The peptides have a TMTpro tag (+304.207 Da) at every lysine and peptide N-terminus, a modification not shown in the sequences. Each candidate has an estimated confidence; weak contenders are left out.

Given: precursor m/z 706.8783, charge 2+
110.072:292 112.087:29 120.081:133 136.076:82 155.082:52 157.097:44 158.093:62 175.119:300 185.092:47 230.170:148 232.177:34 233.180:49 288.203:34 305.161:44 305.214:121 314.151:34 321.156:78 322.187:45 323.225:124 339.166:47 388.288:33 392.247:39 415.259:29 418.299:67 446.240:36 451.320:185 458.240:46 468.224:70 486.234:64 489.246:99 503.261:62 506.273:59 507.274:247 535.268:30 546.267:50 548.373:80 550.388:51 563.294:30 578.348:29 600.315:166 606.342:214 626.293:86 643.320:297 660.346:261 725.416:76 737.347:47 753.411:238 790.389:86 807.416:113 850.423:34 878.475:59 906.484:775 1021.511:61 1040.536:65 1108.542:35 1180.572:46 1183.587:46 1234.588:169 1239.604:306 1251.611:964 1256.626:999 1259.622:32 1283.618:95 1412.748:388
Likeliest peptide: SDVFPGPSFR
Estimated confidence: 99%
Alternatives: none found
Modifications: only the fixed ones; Chemical formula: C59[13C]7H98N14[15N]2O18; Mass error: -0.0 ppm; Bond coverage: 8 of 9; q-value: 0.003; Precursor neutral mass: 1411.742 Da
Marked peaks: 112.087 [imm. R-NH3], 120.081 [imm. F], 158.093 [y1-NH3], 175.119 [y1], 305.161 [y2-NH3], 305.214 [tag ion], 322.187 [y2], 339.166 [int. PGPS], 392.247 [b1], 486.234 [int. PGPSF], 489.246 [y4-NH3], 506.273 [y4], 507.274 [b2], 546.267 [y5-NH3], 563.294 [y5], 578.348 [a3], 606.342 [b3], 643.320 [y6-NH3], 660.346 [y6], 725.416 [a4], 753.411 [b4], 790.389 [y7-NH3], 807.416 [y7], 906.484 [y8], 1021.511 [y9], 1412.748 [precursor]

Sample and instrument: Sample organism: Homo sapiens. Heart tissue reduced/alkylated (TCEP, chloroacetamide), SP3 Lys-C/trypsin digestion, TiO2 then Fe-NTA phosphopeptide enrichment, TMTpro labelling, high-pH reversed-phase fractionation into 12 fractions, nanoLC C18 on Q Exactive HF-X, DDA top15 HCD. The digest was prepared with trypsin. Analysis was carried out on Q Exactive HF-X. Note that fragments of known charge are reported as if singly charged.